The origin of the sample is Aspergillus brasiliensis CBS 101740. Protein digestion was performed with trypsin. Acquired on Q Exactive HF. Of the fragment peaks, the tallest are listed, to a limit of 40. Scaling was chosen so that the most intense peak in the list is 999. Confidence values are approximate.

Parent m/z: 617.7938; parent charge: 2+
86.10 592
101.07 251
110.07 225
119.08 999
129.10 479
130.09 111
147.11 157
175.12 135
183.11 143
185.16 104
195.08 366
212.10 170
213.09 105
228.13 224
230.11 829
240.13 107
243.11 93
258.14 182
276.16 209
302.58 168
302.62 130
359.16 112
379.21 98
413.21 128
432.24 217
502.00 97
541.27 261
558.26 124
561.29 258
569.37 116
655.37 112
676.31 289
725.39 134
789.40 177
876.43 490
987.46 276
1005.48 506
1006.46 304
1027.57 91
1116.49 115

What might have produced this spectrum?
TQESLDEGVEK
Reliability: confident, 99%
Close rivals: none found

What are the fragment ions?
147.11 [y1], 276.16 [y2], 432.24 [y4], 561.29 [y5], 676.31 [y6], 789.40 [y7], 876.43 [y8], 1005.48 [y9], 230.11 [b2], 359.16 [b3], 129.10 [y1-H2O], 130.09 [y1-NH3], 258.14 [y2-H2O], 987.46 [y9-H2O], 1116.49 [y10-NH3], 558.26 [y10-H2O++], 212.10 [b2-H2O], 213.09 [b2-NH3], 86.10 [imm(L/I)], 101.07 [imm(Q)]

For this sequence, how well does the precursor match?
The deviation from the calculated m/z of 617.7935 is +0.5 ppm.

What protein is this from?
Succinate dehydrogenase [ubiquinone] flavoprotein subunit, mitochondrial (ASPBRDRAFT_71746, A0A1L9UVK9), residues 527 to 537.

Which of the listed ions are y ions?
y1, y2, y4, y5, y6, y7, y8 and y9.